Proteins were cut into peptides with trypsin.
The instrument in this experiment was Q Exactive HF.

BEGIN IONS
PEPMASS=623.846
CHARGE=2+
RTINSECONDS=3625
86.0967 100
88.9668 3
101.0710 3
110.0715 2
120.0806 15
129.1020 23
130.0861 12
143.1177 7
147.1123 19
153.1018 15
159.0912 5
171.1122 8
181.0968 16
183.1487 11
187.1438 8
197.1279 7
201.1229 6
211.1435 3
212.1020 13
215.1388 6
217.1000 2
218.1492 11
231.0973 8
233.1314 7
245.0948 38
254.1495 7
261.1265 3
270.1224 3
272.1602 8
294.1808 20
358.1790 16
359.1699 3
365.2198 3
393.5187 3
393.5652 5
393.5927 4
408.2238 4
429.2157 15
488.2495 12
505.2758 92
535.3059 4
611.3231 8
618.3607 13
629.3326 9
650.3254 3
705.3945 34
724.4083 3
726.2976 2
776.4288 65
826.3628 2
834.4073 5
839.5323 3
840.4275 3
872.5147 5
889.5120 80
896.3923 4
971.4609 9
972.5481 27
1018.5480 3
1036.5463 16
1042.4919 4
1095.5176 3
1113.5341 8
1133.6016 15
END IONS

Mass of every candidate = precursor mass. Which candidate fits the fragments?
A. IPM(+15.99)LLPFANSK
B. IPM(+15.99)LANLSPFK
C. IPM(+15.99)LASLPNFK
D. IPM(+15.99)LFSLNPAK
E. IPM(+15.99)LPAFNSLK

C, i.e. IPM(+15.99)LASLPNFK.

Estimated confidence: confident, 99%
Annotation:
86.0967: L/I immonium
505.2758: y4
889.5120: y8
776.4288: y7
245.0948: int. PM(+15.99)
705.3945: y6
972.5481: y9-CH4SO
129.1020: y1-H2O
294.1808: y2
147.1123: y1
358.1790: b3
1036.5463: y9
429.2157: int. PM(+15.99)LA
120.0806: F immonium
1133.6016: y10
618.3607: y5
212.1020: int. PN
488.2495: y4-NH3
130.0861: y1-NH3
183.1487: a2
629.3326: b6
272.1602: int. LAS
611.3231: b6-H2O
233.1314: int. M(+15.99)L-CO
254.1495: int. LAS-H2O
201.1229: int. SL
408.2238: y3
261.1265: int. M(+15.99)L
359.1699: int. PNF
211.1435: b2
724.4083: b7-H2O
217.1000: int. PM(+15.99)-CO